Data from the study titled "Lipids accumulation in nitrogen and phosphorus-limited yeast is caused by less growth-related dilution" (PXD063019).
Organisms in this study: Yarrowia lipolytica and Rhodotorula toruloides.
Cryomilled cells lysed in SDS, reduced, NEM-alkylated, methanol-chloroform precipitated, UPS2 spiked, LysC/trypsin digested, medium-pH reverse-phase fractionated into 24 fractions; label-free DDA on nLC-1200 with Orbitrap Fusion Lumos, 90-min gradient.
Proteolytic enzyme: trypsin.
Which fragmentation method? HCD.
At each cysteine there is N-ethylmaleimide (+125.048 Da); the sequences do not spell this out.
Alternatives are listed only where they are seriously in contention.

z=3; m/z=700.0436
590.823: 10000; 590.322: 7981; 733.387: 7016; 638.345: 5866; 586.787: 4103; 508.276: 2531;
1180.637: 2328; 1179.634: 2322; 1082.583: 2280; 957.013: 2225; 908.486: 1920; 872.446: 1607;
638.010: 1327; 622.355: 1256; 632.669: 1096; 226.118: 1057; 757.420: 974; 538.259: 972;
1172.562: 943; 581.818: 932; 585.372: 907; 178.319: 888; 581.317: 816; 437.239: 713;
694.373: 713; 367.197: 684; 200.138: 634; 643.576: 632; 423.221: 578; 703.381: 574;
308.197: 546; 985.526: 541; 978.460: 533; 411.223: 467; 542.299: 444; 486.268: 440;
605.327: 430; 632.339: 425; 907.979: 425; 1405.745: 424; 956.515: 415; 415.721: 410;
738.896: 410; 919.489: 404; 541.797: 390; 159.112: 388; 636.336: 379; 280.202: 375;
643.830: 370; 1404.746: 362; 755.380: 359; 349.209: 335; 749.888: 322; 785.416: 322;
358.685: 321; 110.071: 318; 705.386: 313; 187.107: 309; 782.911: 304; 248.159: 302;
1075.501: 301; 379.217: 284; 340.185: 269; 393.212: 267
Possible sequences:
  VSPPLEAPQPPIDGTLHTTK, confident
Modifications: none
Elemental formula: C94H152N24O30
Theoretical neutral mass: 2097.1106 Da
Share of listed intensity explained: 55%
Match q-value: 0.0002
Precursor neutral mass: 2097.109 Da
Order taken from the database: V1-S2, P4-A7, P8-Q9, G14-L16, T19-K20
Ion assignments: imm H 110.071, a2 159.112, b2 187.107, y2 248.159, int. PPL 308.197, int. PLE 340.185, y3 349.209, y7++ 379.217, int. PLEA 411.223, int. PPID 423.221, int. PPLE 437.239, y4 486.268, int. PPLEA 508.276, y10++ 541.797, y10++ iso1 542.299, y11-H2O++ 581.317, y11-NH3++ 581.818, y11++ 590.322, y11++ iso1 590.823, b6-H2O 605.327, int. PLEAPQ 636.336, y18+++ 638.010, b7 694.373, y7 757.420, y8 872.446, y17++ 907.979, b9 919.489, y18++ 956.515, y9 985.526, y10 1082.583, y11 1179.634, y11 iso1 1180.637, y13 1404.746, y13 iso1 1405.745